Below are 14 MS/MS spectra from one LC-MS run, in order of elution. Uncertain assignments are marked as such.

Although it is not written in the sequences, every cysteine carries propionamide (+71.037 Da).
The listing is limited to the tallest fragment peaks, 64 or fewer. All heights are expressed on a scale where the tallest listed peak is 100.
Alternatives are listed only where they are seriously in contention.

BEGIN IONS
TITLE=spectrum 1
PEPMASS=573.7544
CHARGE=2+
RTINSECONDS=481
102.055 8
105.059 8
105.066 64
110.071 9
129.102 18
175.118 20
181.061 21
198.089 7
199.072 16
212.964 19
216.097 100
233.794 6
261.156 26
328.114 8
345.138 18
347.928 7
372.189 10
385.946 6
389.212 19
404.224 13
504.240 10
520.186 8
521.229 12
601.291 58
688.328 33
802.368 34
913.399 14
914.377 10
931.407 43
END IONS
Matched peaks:
y(3): 261.156
y(4): 389.212
y(5): 504.240
y(6): 601.291
y(7): 688.328
y(8): 802.368
y(9): 931.407
b(2): 216.097
b(3): 345.138
y(1)-H2O: 129.102
y(4)-NH3: 372.189
y(9)-H2O: 913.399
y(9)-NH3: 914.377
y(10)-H2O++: 521.229
b(2)-H2O: 198.089
b(2)-NH3: 199.072
b(3)-NH3: 328.114
immonium E: 102.055
Proposed peptides:
#1 SQENSPDQGGK 0.99
Modified residues: none
Formula: C44H71N15O21
Theoretical neutral mass: 1145.4949 Da
Matched intensity: 71%
Backbone bonds with an ion: 7 of 10
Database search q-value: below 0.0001

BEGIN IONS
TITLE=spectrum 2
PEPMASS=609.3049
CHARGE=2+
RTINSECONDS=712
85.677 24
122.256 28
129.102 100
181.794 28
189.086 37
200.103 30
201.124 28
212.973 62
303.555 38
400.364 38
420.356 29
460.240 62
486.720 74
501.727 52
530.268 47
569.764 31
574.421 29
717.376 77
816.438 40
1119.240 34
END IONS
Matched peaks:
y(4): 460.240
y(6): 717.376
y(7): 816.438
y(9)++: 530.268
y(1)-H2O: 129.102
Proposed peptides:
#1 GTNEVEKPSEK 0.90
Modified residues: none
Formula: C50H84N14O21
Theoretical neutral mass: 1216.5935 Da
Matched intensity: 37%
Backbone bonds with an ion: 4 of 10
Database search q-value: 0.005
Protein match: MPV17 mitochondrial inner membrane protein like (MPV17L, A0ABI0P2E1)

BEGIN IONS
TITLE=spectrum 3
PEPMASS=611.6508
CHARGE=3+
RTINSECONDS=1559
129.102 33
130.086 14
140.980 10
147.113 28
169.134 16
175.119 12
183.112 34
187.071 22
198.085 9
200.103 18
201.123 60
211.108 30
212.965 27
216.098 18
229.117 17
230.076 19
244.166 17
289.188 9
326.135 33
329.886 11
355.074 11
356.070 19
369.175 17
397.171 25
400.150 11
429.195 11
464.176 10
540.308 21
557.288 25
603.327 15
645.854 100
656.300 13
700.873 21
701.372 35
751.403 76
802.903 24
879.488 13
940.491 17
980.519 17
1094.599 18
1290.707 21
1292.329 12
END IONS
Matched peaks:
y(1): 147.113
y(5): 557.288
y(7): 751.403
y(8): 879.488
y(10): 1094.599
y(12): 1290.707
y(12)++: 645.854
y(15)++: 802.903
b(2): 229.117
y(1)-H2O: 129.102
y(1)-NH3: 130.086
y(13)-H2O++: 700.873
y(13)-NH3++: 701.372
b(2)-H2O: 211.108
b(3)-H2O: 326.135
b(4)-H2O: 397.171
a(2): 201.123
int(DA): 187.071
int(SQ-H2O): 198.085
int(AQ): 200.103
int(SQ): 216.098
int(PVSQK): 540.308
Proposed peptides:
#1 EVDAQPVSQKPPPPSEK 0.90
Modified residues: none
Formula: C80H129N21O28
Theoretical neutral mass: 1831.9316 Da
Matched intensity: 68%
Backbone bonds with an ion: 7 of 16
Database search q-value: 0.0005
Protein match: BAG family molecular chaperone regulator 3 (BAG3, F1MIU2)

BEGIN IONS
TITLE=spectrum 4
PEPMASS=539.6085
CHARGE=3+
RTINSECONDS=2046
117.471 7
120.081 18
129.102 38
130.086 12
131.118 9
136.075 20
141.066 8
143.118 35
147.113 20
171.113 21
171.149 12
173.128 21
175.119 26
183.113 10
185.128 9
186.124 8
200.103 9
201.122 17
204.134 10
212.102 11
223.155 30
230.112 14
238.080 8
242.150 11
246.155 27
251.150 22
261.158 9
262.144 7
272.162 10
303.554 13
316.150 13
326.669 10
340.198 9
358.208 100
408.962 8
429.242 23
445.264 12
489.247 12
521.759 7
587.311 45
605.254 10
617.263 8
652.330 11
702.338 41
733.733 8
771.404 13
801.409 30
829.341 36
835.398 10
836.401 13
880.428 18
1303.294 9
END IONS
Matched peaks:
y(1): 147.113
y(2): 204.134
y(3): 261.158
y(4): 358.208
y(5): 429.242
y(8): 702.338
y(9): 801.409
b(2): 171.113
b(3): 272.162
b(6): 587.311
y(1)-H2O: 129.102
y(1)-NH3: 130.086
y(2)-H2O: 186.124
y(4)-H2O: 340.198
a(2): 143.118
int(PGG): 212.102
int(GTA): 230.112
int(TVD): 316.150
Proposed peptides:
#1 VATVDTTQVDGTAPGGK 0.99
Modified residues: none
Formula: C67H113N19O27
Theoretical neutral mass: 1615.8053 Da
Matched intensity: 49%
Backbone bonds with an ion: 10 of 16
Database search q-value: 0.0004
Protein match: Erythrocyte membrane protein band 4.1 like 1 (EPB41L1, A0A3Q1MGI4)

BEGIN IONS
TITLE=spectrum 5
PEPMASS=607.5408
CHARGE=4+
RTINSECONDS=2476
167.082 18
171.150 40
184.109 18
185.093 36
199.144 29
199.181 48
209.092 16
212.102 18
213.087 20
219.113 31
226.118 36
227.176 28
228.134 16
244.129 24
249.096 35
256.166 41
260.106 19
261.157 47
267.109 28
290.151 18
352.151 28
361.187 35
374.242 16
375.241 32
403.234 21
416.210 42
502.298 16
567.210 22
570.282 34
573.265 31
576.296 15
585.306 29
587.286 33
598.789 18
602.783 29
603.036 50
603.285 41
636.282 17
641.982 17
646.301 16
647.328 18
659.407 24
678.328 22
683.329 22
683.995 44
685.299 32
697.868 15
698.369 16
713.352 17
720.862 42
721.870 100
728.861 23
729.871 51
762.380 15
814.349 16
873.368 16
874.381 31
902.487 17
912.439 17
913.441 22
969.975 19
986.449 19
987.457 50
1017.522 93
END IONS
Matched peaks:
y(2): 261.157
y(3): 374.242
y(4): 502.298
y(6): 762.380
y(12)++: 721.870
y(14)+++: 570.282
y(15)++: 912.439
b(17)+++: 685.299
y(2)-NH3: 244.129
y(12)-NH3++: 713.352
b(2)-H2O: 212.102
b(2)-NH3: 213.087
precursor-H2O++++: 603.036
precursor-NH3++++: 603.285
Proposed peptides:
#1 QTM[Oxidation]QVDEHPRPQTTMEQLNK 0.50
#2 QTMQVDEHPRPQTTM[Oxidation]EQLNK 0.40
The doubt is over which residue is modified.
Protein match: 3-ketoacyl-CoA thiolase, mitochondrial (ACAA2, Q3T0R7)

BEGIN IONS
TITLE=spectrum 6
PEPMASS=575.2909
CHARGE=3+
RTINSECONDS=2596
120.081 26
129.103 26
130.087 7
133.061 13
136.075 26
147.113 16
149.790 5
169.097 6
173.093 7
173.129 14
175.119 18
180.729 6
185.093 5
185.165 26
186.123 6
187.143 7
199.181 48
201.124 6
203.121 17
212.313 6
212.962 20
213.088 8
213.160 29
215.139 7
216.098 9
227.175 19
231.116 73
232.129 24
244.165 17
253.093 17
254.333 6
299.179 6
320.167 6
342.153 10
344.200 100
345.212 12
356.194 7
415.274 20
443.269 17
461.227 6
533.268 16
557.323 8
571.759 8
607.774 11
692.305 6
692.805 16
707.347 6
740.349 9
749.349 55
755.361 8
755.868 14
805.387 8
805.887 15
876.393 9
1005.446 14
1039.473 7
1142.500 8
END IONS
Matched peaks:
y(1): 175.119
y(7): 876.393
y(8): 1005.446
y(9): 1142.500
y(9)++: 571.759
y(12)++: 692.805
y(13)++: 749.349
y(14)++: 805.887
b(2): 227.175
y(13)-H2O++: 740.349
a(2): 199.181
int(LGNA): 356.194
Proposed peptides:
#1 IILGNAHENSEELER 0.99
Modified residues: none
Formula: C72H118N22O27
Theoretical neutral mass: 1722.8537 Da
Matched intensity: 25%
Backbone bonds with an ion: 7 of 14
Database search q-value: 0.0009
Protein match: Ankyrin repeat domain 44 (ANKRD44, A0ABI0P6T0)

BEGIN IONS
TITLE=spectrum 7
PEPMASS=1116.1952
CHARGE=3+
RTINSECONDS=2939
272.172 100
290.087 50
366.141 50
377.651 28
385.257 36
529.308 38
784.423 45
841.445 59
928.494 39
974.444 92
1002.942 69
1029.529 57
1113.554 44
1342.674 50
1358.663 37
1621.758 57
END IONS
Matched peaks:
y(2): 272.172
y(3): 385.257
y(5): 529.308
y(8): 784.423
y(9): 841.445
y(10): 928.494
y(11): 1029.529
y(16): 1358.663
y(23)++: 974.444
y(24)++: 1002.942
b(11): 1113.554
b(14): 1342.674
Proposed peptides:
#1 [Acetyl]-AASKPVEAAM[Oxidation]VSAAGPGSGSGM[Oxidation]GGGSATSGPGTGSLPR 0.90
Modified residues: acetylation on the N-terminus, oxidation on M10 and oxidation on M22
Formula: C135H224N42O53S2
Theoretical neutral mass: 3345.5565 Da
Matched intensity: 78%
Backbone bonds with an ion: 11 of 37
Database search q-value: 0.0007
Protein match: Mitochondrial import receptor subunit TOM70 (TOMM70, Q08E34)

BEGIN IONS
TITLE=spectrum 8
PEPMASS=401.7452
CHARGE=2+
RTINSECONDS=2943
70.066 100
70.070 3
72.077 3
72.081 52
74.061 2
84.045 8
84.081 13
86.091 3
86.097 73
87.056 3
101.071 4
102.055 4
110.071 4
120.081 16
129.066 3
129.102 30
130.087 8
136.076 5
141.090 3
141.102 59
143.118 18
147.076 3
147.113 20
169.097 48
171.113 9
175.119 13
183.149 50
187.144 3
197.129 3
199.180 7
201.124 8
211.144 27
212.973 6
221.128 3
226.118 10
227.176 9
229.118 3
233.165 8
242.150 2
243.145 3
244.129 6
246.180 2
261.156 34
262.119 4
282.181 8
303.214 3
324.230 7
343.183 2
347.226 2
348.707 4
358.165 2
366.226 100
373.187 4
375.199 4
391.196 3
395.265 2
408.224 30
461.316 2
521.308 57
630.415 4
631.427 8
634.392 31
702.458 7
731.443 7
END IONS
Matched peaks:
y(1): 147.113
y(2): 261.156
y(3): 408.224
y(4): 521.308
y(5): 634.392
y(6): 731.443
y(6)++: 366.226
b(2): 169.097
b(3): 282.181
b(4): 395.265
y(1)-H2O: 129.102
y(1)-NH3: 130.087
y(2)-H2O: 243.145
y(2)-NH3: 244.129
y(3)-NH3: 391.196
a(2): 141.102
int(PI-CO): 183.149
int(IL-CO): 199.180
int(PI): 211.144
int(IL): 227.176
int(FN): 262.119
int(PIL): 324.230
immonium P: 70.066
immonium K-NH3: 84.081
immonium L/I: 86.097
immonium N: 87.056
immonium F: 120.081
Proposed peptides:
#1 APILFNK 0.99
Modified residues: none
Formula: C39H63N9O9
Theoretical neutral mass: 801.4749 Da
Matched intensity: 77%
Backbone bonds with an ion: 6 of 6
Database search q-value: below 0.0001
Protein match: NAD(P) transhydrogenase, mitochondrial (NNT, P11024)

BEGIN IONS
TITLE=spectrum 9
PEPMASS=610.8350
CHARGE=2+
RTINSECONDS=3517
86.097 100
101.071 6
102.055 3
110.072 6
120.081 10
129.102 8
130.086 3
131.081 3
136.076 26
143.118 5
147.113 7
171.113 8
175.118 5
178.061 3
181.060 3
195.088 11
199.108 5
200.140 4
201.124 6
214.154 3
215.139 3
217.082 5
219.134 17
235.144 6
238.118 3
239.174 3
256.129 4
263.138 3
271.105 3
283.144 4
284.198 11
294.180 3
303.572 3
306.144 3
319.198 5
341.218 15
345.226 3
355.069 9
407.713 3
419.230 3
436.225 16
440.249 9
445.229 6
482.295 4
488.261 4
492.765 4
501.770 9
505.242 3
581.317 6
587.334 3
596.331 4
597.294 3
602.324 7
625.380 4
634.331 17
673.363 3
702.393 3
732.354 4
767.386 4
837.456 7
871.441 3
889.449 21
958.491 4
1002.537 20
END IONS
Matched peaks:
y(2): 219.134
y(6): 587.334
b(2): 195.088
b(6): 634.331
b(9): 889.449
b(9)++: 445.229
b(10): 1002.537
b(10)++: 501.770
y(2)-H2O: 201.124
b(5)-H2O: 488.261
b(8)-H2O++: 407.713
b(9)-H2O: 871.441
b(9)-H2O++: 436.225
b(10)-H2O++: 492.765
precursor-NH3++: 602.324
int(GL-CO): 143.118
int(GL): 171.113
int(PT): 199.108
int(TL): 215.139
int(PTG-H2O): 238.118
int(PTG): 256.129
int(GLL): 284.198
int(PTLQ): 440.249
int(PTGLL): 482.295
immonium L/I: 86.097
immonium Q: 101.071
immonium H: 110.072
Proposed peptides:
#1 GHPTLQPTGLLS 0.90
Modified residues: none
Formula: C54H89N15O17
Theoretical neutral mass: 1219.6561 Da
Matched intensity: 62%
Backbone bonds with an ion: 4 of 11
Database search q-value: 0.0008

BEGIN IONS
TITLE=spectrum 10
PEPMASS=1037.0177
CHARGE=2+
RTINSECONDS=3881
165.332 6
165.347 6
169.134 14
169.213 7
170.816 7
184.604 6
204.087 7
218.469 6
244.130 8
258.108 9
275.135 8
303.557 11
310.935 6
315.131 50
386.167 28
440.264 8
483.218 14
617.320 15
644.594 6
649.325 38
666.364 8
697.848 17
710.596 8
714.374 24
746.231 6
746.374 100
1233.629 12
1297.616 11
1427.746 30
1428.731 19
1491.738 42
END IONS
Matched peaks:
y(4): 440.264
y(12)++: 649.325
y(13)++: 697.848
y(14): 1491.738
y(14)++: 746.374
b(3): 258.108
b(4): 315.131
b(5): 386.167
b(6): 483.218
y(12)-CH4SO: 1233.629
y(12)-CH4SO++: 617.320
y(14)-CH4SO: 1427.746
y(14)-CH4SO++: 714.374
Proposed peptides:
#1 [Acetyl]-SAGGAPVPPPPNPAM[Oxidation]SFPAPR 0.90
Modified residues: acetylation on the N-terminus and oxidation on M15
Formula: C93H141N25O27S
Theoretical neutral mass: 2072.0149 Da
Matched intensity: 72%
Backbone bonds with an ion: 8 of 20
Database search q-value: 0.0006
Protein match: Protein MAL2 (MAL2, A2VE13)

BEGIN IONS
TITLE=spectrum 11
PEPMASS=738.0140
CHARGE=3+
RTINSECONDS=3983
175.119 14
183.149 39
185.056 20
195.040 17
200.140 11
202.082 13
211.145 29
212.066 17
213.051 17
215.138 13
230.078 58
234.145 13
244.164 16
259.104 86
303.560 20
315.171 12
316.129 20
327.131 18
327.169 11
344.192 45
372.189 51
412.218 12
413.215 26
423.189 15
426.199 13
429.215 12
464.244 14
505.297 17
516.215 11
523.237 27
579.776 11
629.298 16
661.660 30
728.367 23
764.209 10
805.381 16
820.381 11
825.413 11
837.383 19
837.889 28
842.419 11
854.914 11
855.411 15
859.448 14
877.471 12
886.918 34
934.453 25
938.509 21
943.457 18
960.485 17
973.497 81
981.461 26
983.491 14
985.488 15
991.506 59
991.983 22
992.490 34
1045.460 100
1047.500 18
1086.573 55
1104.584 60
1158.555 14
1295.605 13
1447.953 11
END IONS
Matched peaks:
y(2): 234.145
y(9): 1045.460
y(9)++: 523.237
y(10): 1158.555
y(10)++: 579.776
y(11): 1295.605
y(14)++: 837.383
y(15)++: 886.918
y(16)++: 943.457
y(17)++: 991.983
y(17)+++: 661.660
b(2): 230.078
b(3): 327.131
y(9)-CH4SO: 981.461
y(14)-CH4SO++: 805.381
y(16)-H2O++: 934.453
b(2)-H2O: 212.066
b(2)-NH3: 213.051
b(4)-NH3: 423.189
b(15)-H2O++: 854.914
a(2): 202.082
y(14)++ M+1: 837.889
b(15)-H2O++ M+1: 855.411
y(17)++ M+1: 992.490
Proposed peptides:
#1 DNPLVNYTHLPSEVM[Oxidation]DHSK 0.90
Modified residues: oxidation on M15
Formula: C95H146N26O33S
Theoretical neutral mass: 2211.0266 Da
Matched intensity: 38%
Backbone bonds with an ion: 8 of 18
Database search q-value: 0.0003
Protein match: Sulfotransferase 1B1 (SULT1B1, Q3T0Y3)

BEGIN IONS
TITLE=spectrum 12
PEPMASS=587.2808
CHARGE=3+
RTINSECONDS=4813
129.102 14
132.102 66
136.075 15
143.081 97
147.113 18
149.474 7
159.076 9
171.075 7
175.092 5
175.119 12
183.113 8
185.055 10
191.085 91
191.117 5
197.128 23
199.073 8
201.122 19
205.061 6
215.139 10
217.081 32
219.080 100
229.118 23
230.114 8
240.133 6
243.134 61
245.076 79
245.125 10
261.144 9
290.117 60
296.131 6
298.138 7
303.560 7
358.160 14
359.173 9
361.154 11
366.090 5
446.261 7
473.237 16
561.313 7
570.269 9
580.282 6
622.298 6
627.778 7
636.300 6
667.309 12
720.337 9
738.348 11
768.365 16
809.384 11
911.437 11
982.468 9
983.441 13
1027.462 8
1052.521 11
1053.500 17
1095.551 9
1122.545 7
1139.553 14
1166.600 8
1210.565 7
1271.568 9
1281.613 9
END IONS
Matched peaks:
y(1): 132.102
y(2): 261.144
b(2): 219.080
b(3): 290.117
b(4): 361.154
b(11): 1027.462
b(13)++: 636.300
y(2)-H2O: 243.134
y(3)-H2O: 358.160
b(13)-NH3++: 627.778
a(2): 191.085
int(AAS): 230.114
int(PFID): 473.237
Proposed peptides:
#1 SMAASGNLGHTPFIDEL 0.90
Modified residues: none
Formula: C76H118N20O26S
Theoretical neutral mass: 1758.8247 Da
Matched intensity: 40%
Backbone bonds with an ion: 7 of 16
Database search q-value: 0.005

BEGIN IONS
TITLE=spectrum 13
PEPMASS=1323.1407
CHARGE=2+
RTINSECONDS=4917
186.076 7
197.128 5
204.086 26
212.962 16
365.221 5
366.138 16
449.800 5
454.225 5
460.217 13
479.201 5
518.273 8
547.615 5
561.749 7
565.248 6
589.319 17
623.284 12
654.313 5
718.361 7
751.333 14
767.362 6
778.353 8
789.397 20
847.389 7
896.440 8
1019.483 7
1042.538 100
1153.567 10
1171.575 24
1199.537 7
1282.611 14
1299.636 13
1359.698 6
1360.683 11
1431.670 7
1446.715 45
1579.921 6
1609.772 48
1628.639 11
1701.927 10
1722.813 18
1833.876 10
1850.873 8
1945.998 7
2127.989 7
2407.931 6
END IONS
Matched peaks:
y(4): 518.273
y(5): 589.319
y(6): 718.361
y(7): 789.397
y(10): 1042.538
y(11): 1171.575
y(12): 1299.636
y(13): 1446.715
y(14): 1609.772
b(19): 2127.989
y(11)-H2O: 1153.567
y(12)-NH3: 1282.611
y(16)-NH3: 1833.876
b(9)-NH3: 1019.483
int(PTFN): 460.217
int(PTFNY): 623.284
Proposed peptides:
#1 ATPTFNYQLYFQEPGVAEAELEK 0.90
Modified residues: none
Formula: C122H177N27O39
Theoretical neutral mass: 2644.2697 Da
Matched intensity: 58%
Backbone bonds with an ion: 9 of 22
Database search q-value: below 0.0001
Protein match: Epoxide hydrolase 2 (EPHX2, F6QS88)

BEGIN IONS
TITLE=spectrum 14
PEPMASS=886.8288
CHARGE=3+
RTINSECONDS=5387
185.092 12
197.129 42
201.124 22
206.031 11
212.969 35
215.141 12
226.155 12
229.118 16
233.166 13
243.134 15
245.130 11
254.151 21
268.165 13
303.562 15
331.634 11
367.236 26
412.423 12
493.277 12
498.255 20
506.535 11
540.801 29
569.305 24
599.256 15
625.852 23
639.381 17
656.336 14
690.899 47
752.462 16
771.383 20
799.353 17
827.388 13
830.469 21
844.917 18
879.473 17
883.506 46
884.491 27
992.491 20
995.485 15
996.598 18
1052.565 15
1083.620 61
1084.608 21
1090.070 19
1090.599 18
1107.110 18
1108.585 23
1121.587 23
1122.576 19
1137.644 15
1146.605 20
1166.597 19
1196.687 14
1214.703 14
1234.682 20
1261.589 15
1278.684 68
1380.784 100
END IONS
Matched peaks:
y(5): 639.381
y(6): 752.462
y(7): 883.506
y(8): 996.598
y(9): 1083.620
y(10): 1196.687
y(12): 1380.784
y(12)++: 690.899
y(20)++: 1090.070
y(21)++: 1146.605
b(3): 268.165
b(4): 367.236
b(11): 1108.585
b(13): 1278.684
b(18)-H2O++: 879.473
int(PS): 185.092
int(PV): 197.129
int(LS): 201.124
int(EL): 243.134
int(IM): 245.130
int(GPV): 254.151
int(LHEL): 493.277
Proposed peptides:
#1 IGPVLSISHGM[Oxidation]GIPSISIMLHELIK 0.90
Modified residues: oxidation on M11
Formula: C120H204N30O33S2
Theoretical neutral mass: 2657.4649 Da
Matched intensity: 51%
Backbone bonds with an ion: 11 of 24
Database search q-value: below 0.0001
Protein match: Uridine phosphorylase (UPP2, A0AAF6DLQ4)

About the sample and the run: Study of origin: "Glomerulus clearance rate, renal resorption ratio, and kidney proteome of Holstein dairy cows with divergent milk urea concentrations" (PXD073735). The sample analysed here came from Bos taurus. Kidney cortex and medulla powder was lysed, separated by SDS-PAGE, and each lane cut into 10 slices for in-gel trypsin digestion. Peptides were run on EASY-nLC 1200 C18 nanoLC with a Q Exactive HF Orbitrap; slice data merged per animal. Digestion was done with trypsin. Mass spectrometer used: Q Exactive HF.